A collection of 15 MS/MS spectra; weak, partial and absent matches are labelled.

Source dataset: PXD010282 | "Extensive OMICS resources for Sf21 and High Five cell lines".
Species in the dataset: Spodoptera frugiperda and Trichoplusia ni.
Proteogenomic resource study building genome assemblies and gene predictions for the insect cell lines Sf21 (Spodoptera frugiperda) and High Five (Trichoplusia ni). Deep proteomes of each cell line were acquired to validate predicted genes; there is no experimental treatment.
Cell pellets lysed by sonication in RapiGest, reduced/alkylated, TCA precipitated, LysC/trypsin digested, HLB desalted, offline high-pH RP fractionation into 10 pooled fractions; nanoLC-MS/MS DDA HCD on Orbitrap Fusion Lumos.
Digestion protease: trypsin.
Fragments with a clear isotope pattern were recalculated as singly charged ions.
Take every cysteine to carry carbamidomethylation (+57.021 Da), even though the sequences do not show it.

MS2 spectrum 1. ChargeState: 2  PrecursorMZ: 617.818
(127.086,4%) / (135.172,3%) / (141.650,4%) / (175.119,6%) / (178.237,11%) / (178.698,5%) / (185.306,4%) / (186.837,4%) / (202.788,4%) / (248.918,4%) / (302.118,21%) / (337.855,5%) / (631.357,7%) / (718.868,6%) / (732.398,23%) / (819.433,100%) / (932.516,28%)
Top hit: GPM(ox)ISTTGQIGR picked at isotope +1 (85%)
Chemical formula: C50H88N16O18S
Share of listed intensity explained: 79%
Annotation:
  127.086 a2
  175.119 y1
  302.118 b3
  631.357 y6
  732.398 y7
  819.433 y8
  932.516 y9

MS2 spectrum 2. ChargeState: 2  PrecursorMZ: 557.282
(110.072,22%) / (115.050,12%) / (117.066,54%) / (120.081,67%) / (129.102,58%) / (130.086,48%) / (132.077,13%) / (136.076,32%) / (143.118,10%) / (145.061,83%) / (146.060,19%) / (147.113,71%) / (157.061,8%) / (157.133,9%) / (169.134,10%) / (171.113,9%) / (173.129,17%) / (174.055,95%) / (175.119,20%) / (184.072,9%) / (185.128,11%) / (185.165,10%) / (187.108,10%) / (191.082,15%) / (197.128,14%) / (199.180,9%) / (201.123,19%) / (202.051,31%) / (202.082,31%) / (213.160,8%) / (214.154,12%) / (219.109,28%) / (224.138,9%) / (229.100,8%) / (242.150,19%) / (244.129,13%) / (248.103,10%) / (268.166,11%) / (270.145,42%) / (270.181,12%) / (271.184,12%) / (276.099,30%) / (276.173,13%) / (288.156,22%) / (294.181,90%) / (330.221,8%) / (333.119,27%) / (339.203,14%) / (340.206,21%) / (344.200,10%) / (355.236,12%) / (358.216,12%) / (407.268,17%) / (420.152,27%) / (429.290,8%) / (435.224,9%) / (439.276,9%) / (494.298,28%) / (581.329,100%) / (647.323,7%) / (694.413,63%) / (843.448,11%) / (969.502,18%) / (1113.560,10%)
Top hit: SGGW(diox)ISSLFK (90%)
Chemical formula: C51H76N12O16
Share of listed intensity explained: 62%
Annotation:
  115.050 int(GG)
  117.066 a2
  120.081 imm(F)
  129.102 y1-H2O
  130.086 y1-NH3
  145.061 b2
  147.113 y1
  173.129 int(IS-CO)
  184.072 b3-H2O
  201.123 int(IS)
  202.082 b3
  248.103 int(GW(diox)-CO)
  270.145 int(ISS-H2O)
  276.099 int(GW(diox))
  276.173 y2-H2O
  288.156 int(ISS)
  294.181 y2
  333.119 int(GGW(diox))
  407.268 y3
  420.152 b4
  435.224 int(SSLF)
  494.298 y4
  581.329 y5
  694.413 y6
  969.502 y8
  1113.560 prec

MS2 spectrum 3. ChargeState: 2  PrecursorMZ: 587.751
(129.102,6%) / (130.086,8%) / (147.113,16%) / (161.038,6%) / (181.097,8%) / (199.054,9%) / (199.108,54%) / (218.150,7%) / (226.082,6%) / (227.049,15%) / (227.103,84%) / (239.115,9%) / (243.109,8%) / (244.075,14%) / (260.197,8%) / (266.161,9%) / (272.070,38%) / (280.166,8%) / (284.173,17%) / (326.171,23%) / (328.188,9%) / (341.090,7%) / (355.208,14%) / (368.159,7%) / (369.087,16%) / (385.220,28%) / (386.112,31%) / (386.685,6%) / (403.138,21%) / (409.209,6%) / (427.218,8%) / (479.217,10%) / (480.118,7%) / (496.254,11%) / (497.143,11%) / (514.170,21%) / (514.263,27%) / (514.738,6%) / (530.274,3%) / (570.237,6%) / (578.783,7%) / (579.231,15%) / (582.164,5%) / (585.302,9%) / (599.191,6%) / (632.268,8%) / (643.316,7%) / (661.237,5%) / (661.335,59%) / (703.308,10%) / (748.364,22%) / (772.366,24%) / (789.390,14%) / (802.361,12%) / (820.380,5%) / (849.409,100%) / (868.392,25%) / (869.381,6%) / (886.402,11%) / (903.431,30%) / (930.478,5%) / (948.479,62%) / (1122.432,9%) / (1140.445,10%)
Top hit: CQ(-nh3)NQFETHK (50%); or CQN(-nh3)QFETHK (20%)
Annotation under the best match:
  129.102 y1-H2O
  130.086 y1-NH3
  147.113 y1
  244.075 a2
  266.161 y2-H2O
  272.070 b2
  284.173 y2
  368.159 int(ETH)
  369.087 b3-NH3
  385.220 y3
  386.112 b3
  386.685 y6-NH3(2+)
  496.254 y4-H2O
  497.143 b4-NH3
  514.170 b4
  514.263 y4
  579.231 prec-NH3(2+)
  643.316 y5-H2O
  661.237 b5
  661.335 y5
  772.366 y6-NH3
  789.390 y6
  886.402 y7-NH3
  903.431 y7

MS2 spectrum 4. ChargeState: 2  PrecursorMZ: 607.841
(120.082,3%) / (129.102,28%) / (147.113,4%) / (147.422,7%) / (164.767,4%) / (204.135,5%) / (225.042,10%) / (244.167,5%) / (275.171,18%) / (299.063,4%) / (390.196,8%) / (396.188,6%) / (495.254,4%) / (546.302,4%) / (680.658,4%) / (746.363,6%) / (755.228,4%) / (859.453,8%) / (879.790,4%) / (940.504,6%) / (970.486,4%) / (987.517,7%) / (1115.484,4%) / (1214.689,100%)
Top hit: KVQLENIN(deam)AGK (95%)
Chemical formula: C52H91N15O18
Share of listed intensity explained: 36%
Annotation:
  129.102 y1-H2O
  147.113 y1
  204.135 y2
  275.171 y3
  390.196 y4
  746.363 y7
  859.453 y8
  940.504 b8
  970.486 y9-NH3
  987.517 y9

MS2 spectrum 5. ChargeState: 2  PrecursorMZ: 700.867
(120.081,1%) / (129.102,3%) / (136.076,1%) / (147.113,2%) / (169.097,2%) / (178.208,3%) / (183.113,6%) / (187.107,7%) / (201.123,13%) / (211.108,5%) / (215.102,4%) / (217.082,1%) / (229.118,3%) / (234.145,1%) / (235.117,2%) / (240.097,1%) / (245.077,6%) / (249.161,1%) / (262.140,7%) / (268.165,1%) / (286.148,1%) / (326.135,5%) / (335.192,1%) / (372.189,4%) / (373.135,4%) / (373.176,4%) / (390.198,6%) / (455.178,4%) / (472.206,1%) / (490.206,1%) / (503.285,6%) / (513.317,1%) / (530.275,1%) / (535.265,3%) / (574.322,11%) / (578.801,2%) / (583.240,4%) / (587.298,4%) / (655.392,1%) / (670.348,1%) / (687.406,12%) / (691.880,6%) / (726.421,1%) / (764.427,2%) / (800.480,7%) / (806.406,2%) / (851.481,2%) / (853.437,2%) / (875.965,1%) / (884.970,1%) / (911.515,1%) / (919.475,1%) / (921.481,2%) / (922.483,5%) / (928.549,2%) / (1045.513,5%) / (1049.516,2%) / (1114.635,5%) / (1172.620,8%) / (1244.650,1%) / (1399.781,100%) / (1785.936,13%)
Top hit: EVDEQILAIQN(deam)K (99%)
Chemical formula: C60H101N15O23
Share of listed intensity explained: 35%
From protein: Tubulin beta chain (LOC113508948, A0A7E5X5Y1)
Annotation:
  129.102 y1-H2O
  147.113 y1
  201.123 a2
  211.108 b2-H2O
  229.118 b2
  262.140 y2
  326.135 b3-H2O
  372.189 y3-H2O
  373.135 int(DEQ)
  373.176 y3-NH3
  390.198 y3
  455.178 b4-H2O
  472.206 int(VDEQ)
  503.285 y4
  574.322 y5
  583.240 b5-H2O
  687.406 y6
  800.480 y7
  911.515 y8-NH3
  928.549 y8
  1172.620 y10

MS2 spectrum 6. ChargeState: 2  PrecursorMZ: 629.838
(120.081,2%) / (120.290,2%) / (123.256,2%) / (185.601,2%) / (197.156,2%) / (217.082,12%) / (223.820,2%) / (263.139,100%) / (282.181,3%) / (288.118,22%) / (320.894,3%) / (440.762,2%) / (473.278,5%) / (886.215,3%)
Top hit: SEAVAGASLPLPF (85%)
Chemical formula: C58H91N13O18
Share of listed intensity explained: 88%
From protein: 60S ribosomal protein L4 (LOC113508986, A0A7E5X5U8)
Cleavage: one end was not made by the enzyme
Annotation:
  120.081 imm(F)
  217.082 b2
  263.139 y2
  288.118 b3
  473.278 y4

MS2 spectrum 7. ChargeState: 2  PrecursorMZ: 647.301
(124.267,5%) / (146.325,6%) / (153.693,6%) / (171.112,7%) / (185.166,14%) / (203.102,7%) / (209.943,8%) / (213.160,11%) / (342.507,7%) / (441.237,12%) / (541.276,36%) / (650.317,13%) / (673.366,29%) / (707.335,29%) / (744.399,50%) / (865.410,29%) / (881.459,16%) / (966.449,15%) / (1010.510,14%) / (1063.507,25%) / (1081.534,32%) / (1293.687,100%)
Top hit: ETPTSAGPN(deam)SFGK (80%)
Annotation:
  203.102 a2
  650.317 y6
  707.335 y7
  865.410 y9
  966.449 y10
  1063.507 y11

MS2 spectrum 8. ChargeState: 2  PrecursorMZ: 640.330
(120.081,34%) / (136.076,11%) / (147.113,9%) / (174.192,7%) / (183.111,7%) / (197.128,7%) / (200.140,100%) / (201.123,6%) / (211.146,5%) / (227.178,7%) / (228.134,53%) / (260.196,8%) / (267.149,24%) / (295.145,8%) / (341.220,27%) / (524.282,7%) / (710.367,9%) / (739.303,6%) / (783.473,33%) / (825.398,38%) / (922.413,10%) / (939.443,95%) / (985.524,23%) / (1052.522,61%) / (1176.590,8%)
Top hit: NLLNN(deam)SSEFLK (95%)
Chemical formula: C56H90N14O20
Share of listed intensity explained: 73%
Annotation:
  120.081 imm(F)
  147.113 y1
  200.140 a2
  228.134 b2
  260.196 y2
  341.220 b3
  710.367 y6
  825.398 y7
  922.413 y8-NH3
  939.443 y8
  1052.522 y9

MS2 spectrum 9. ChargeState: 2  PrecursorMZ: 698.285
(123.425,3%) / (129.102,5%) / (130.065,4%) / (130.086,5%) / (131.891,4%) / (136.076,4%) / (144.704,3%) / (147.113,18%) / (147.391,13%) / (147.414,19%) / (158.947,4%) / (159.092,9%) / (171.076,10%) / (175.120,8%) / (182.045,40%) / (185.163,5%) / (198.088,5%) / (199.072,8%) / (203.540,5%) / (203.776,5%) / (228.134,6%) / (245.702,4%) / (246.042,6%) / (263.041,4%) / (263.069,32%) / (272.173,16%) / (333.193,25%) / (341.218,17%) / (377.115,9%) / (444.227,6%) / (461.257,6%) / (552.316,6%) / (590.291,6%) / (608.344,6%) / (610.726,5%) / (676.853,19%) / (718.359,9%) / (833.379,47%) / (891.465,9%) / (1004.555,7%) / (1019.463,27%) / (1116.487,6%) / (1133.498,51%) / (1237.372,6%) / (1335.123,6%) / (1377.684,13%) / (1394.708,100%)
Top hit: DM(ox)NWDQEQWK (99%)
Chemical formula: C60H82N16O21S
Share of listed intensity explained: 43%
Annotation:
  129.102 y1-H2O
  130.086 y1-NH3
  147.113 y1
  159.092 imm(W)
  199.072 b2-CH4SO
  263.069 b2
  333.193 y2
  377.115 b3
  444.227 y3-NH3
  461.257 y3
  590.291 y4
  718.359 y5
  833.379 y6
  1019.463 y7
  1116.487 y8-NH3
  1133.498 y8

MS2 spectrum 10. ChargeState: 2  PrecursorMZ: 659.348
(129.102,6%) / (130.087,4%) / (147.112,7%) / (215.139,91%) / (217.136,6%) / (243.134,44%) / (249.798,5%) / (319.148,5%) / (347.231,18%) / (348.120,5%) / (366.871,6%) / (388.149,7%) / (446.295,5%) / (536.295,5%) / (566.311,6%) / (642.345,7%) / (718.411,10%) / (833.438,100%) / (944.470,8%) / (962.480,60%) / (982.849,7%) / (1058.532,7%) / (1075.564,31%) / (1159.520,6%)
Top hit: EILEN(deam)GSQVSIK (99%)
Chemical formula: C56H96N14O22
Share of listed intensity explained: 88%
From protein: Uncharacterized protein LOC113498263 (LOC113498263, A0A7E5W065)
Annotation:
  129.102 y1-H2O
  130.087 y1-NH3
  147.112 y1
  215.139 a2
  243.134 b2
  347.231 y3
  388.149 int(N(deam)GSQ)
  446.295 y4
  718.411 y7
  833.438 y8
  944.470 y9-H2O
  962.480 y9
  1058.532 y10-NH3
  1075.564 y10

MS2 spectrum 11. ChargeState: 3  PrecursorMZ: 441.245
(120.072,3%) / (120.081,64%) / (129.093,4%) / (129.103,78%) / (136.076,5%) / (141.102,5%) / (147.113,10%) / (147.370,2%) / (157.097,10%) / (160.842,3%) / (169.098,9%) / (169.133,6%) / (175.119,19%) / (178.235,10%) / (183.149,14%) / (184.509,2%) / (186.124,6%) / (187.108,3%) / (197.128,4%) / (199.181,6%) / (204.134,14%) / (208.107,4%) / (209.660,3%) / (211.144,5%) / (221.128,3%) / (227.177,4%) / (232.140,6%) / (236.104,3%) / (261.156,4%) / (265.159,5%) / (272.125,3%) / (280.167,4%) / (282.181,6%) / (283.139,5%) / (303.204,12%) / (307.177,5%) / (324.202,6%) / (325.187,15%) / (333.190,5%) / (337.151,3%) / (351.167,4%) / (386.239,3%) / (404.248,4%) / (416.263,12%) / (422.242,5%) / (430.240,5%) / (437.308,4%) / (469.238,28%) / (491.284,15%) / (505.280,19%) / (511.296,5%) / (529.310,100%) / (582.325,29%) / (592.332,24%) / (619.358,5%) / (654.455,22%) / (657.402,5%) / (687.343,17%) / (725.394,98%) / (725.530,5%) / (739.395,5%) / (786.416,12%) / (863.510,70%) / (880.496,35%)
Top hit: DGKPAIFTSTVGK picked at isotope +1 (99%)
Chemical formula: C59H97N15O19
Share of listed intensity explained: 34%
From protein: Dystrotelin-like (LOC113505618, A0A7E5WTP9)
Annotation:
  120.081 imm(F)
  129.103 y1-H2O
  147.113 y1
  186.124 y2-H2O
  187.108 y2-NH3
  204.134 y2
  282.181 int(PAI)
  283.139 b3-H2O
  303.204 y3
  386.239 y4-H2O
  404.248 y4
  469.238 b5
  491.284 y5
  582.325 b6
  592.332 y6
  739.395 y7

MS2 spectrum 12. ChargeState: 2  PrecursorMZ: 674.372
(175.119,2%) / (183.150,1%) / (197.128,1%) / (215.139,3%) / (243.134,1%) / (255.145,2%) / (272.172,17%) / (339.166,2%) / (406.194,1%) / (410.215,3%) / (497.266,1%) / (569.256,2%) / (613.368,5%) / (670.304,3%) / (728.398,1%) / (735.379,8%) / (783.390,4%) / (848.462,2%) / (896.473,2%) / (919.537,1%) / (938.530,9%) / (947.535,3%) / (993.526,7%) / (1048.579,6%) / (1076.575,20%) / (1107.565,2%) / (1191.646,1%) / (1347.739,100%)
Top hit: VN(-nh3)GRPLDLVEPR (70%)
Annotation:
  175.119 y1
  255.145 y2-NH3
  272.172 y2
  410.215 b4
  613.368 y5
  728.398 y6
  735.379 b7
  848.462 b8
  919.537 a9
  938.530 y8
  947.535 b9
  1048.579 a10
  1076.575 b10
  1347.739 prec

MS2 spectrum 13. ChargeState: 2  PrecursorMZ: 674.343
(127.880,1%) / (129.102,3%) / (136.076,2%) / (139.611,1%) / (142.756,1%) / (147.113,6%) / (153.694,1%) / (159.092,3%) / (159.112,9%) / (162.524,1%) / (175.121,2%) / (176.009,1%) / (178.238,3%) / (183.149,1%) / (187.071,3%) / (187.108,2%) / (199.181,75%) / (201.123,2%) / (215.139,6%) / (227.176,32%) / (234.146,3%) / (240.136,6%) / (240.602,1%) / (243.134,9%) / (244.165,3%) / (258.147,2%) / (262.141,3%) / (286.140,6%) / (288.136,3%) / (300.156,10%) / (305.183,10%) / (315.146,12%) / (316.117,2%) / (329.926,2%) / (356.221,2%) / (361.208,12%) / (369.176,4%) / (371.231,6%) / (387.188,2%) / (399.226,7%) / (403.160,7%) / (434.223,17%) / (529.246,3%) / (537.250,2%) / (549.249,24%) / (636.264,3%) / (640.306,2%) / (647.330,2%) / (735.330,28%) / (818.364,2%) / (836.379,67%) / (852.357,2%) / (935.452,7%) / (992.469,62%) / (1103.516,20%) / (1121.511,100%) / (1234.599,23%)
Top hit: ILEGVTWDEASK (99%)
Chemical formula: C60H94N14O21
Share of listed intensity explained: 87%
Cleavage: one end was not made by the enzyme
Annotation:
  129.102 y1-H2O
  147.113 y1
  159.092 imm(W)
  187.071 int(EG)
  199.181 a2
  201.123 int(VT)
  215.139 int(LE-CO)
  227.176 b2
  234.146 y2
  240.136 int(GVT-H2O)
  243.134 int(LE)
  258.147 int(GVT)
  286.140 int(EGV)
  288.136 int(TW)
  300.156 int(LEG)
  305.183 y3
  356.221 b3
  387.188 int(EGVT)
  399.226 int(LEGV)
  403.160 int(TWD)
  434.223 y4
  549.249 y5
  735.330 y6
  818.364 y7-H2O
  836.379 y7
  935.452 y8
  992.469 y9
  1103.516 y10-H2O
  1121.511 y10
  1234.599 y11

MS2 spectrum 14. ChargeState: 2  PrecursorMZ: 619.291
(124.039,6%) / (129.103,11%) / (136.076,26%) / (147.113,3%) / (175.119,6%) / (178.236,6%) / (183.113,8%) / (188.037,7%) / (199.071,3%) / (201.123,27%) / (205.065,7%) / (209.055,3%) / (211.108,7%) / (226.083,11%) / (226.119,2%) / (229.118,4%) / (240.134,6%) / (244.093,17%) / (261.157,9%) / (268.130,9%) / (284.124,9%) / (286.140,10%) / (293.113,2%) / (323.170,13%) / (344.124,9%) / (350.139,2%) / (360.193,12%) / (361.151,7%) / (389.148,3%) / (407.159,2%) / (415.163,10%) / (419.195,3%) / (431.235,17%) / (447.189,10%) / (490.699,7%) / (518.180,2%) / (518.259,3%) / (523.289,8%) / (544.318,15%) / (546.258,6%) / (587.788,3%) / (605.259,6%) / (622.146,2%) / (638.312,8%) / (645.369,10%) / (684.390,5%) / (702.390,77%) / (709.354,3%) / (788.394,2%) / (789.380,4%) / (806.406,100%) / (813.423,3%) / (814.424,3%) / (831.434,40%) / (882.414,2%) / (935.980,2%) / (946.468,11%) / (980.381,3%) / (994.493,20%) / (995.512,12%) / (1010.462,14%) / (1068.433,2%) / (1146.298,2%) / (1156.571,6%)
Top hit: ENYEGTLAGQR (99%)
Chemical formula: C51H80N16O20
Share of listed intensity explained: 39%
From protein: Uncharacterized protein LOC113504486 (LOC113504486, A0A7E5WPF0)
Annotation:
  136.076 imm(Y)
  175.119 y1
  226.083 b2-H2O
  244.093 b2
  293.113 int(YE)
  389.148 b3-H2O
  407.159 b3
  431.235 y4
  544.318 y5
  546.258 y10-NH3(2+)
  645.369 y6
  684.390 y7-H2O
  702.390 y7
  813.423 y8-H2O
  831.434 y8
  994.493 y9

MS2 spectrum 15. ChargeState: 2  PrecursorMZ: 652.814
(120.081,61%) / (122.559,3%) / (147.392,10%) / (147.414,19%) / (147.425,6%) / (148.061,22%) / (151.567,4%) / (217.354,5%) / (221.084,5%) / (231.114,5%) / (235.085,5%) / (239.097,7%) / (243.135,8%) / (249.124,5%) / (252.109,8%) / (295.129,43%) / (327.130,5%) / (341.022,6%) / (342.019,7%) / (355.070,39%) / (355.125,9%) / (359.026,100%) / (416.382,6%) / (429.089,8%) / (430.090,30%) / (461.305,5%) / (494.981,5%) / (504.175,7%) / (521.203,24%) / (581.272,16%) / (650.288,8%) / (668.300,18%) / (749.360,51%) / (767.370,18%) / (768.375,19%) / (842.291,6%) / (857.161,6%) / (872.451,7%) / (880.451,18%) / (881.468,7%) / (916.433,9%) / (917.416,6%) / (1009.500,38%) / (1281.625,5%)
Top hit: NHSIESVLEFE picked at isotope +1 (99%)
Chemical formula: C57H86N14O21
Share of listed intensity explained: 48%
From protein: Mitotic spindle assembly checkpoint protein MAD2B-like (LOC113502001, A0A7E5WG90)
Annotation:
  120.081 imm(F)
  148.061 y1
  235.085 b2-NH3
  243.135 int(IE)
  252.109 b2
  295.129 y2
  581.272 b5
  650.288 b6-H2O
  668.300 b6
  749.360 b7-H2O
  767.370 b7
  768.375 b7 M+1
  880.451 b8
  1009.500 b9